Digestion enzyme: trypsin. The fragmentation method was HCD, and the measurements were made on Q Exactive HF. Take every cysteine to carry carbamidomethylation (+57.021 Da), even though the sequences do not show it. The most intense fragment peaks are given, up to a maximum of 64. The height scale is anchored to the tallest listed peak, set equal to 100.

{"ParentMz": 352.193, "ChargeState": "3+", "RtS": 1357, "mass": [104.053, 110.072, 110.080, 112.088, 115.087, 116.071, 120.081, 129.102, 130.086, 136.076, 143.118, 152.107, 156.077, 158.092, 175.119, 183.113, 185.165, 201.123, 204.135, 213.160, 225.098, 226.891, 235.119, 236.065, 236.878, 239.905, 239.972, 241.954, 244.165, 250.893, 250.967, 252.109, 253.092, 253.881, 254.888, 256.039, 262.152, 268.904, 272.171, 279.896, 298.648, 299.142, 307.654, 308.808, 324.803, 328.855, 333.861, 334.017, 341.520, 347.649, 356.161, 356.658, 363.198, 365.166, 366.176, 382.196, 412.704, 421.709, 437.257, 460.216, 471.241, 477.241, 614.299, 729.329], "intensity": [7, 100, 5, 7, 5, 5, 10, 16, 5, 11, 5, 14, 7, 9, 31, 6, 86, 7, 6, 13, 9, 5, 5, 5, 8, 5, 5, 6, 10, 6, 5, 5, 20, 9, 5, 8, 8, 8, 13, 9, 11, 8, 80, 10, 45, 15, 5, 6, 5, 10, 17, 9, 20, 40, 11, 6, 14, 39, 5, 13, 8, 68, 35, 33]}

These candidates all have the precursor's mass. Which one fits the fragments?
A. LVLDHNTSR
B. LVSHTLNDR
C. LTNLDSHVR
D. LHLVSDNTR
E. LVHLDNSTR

LVLDHNTSR, candidate A.

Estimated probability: 99%
Identified fragments: immonium H 110.072 | immonium R-NH3 112.088 | y1-NH3 158.092 | y1 175.119 | a2 185.165 | b2 213.160 | internal DH-CO 225.098 | internal HN 252.109 | internal DH 253.092 | y2 262.152 | y5-H2O^2 298.648 | y5-NH3^2 299.142 | y5^2 307.654 | y6-H2O^2 356.161 | y6-NH3^2 356.658 | y3 363.198 | y6^2 365.166 | internal LDH 366.176 | y7-H2O^2 412.704 | y7^2 421.709 | y4-NH3 460.216 | y8^2 471.241 | y4 477.241 | y5 614.299 | y6 729.329